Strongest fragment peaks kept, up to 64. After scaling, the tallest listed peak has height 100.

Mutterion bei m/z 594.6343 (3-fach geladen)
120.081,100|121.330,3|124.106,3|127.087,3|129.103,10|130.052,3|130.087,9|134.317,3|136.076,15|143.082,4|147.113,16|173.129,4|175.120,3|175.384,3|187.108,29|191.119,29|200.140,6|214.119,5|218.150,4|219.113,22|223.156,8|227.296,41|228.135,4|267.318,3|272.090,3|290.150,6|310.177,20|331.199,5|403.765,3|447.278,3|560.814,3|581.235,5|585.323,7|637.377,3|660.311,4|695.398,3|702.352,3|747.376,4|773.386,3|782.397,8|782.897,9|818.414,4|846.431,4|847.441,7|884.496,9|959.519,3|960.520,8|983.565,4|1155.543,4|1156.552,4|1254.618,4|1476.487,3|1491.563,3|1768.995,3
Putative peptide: FAAAEGDHVTFLNVYK, good
Modifications: none
Chemical formula: C83H120N20O24
Share of listed intensity explained: 59%
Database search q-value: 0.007
Protein match: Probable pre-mRNA-splicing factor ATP-dependent RNA helicase DEAH9 (At4g18465, F4JRJ6)
Residues: 538-553
Organism: Arabidopsis thaliana
Observed mass: 1780.881 Da
Residues whose order the peaks leave open: F1-A2, A4-D7, T10-V14
Identified fragments:
120.081,100 imm. F|121.330,3 ?|124.106,3 ?|127.087,3 ?|129.103,10 y1-18|130.052,3 ?|130.087,9 y1-17|134.317,3 ?|136.076,15 imm. Y|143.082,4 AA internal|147.113,16 y1|173.129,4 ?|175.120,3 ?|175.384,3 ?|187.108,29 ?|191.119,29 a2|200.140,6 LN-28 internal|214.119,5 NV internal|218.150,4 ?|219.113,22 b2|223.156,8 ?|227.296,41 ?|228.135,4 LN internal|267.318,3 ?|272.090,3 ?|290.150,6 b3|310.177,20 y2|331.199,5 ?|403.765,3 ?|447.278,3 ?|560.814,3 y9^2|581.235,5 ?|585.323,7 ?|637.377,3 ?|660.311,4 ?|695.398,3 ?|702.352,3 y12-18^2|747.376,4 ?|773.386,3 y14-18^2|782.397,8 y14^2|782.897,9 y14^2 13C|818.414,4 ?|846.431,4 ?|847.441,7 ?|884.496,9 y7|959.519,3 ?|960.520,8 ?|983.565,4 y8|1155.543,4 ?|1156.552,4 ?|1254.618,4 ?|1476.487,3 ?|1491.563,3 ?|1768.995,3 ?

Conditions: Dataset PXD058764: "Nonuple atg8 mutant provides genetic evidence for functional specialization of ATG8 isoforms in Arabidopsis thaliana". Organism of origin: Arabidopsis thaliana. Seedlings in ½ MS or nitrogen-free ½ MS overnight, 50 µM biotin 1 h; streptavidin pull-down, on-bead trypsin digestion; nanoLC C18 120 min gradient, Orbitrap Exploris 480 DDA with FAIMS (CV −45/−60/−75 V). Sample details: strain: Col-0; material: seedlings, 7-day-old; extract: streptavidin pull-down of biotinylated proteins, on-bead trypsin digest. Digestion: trypsin. Which instrument and fragmentation? Orbitrap Exploris 480 and HCD.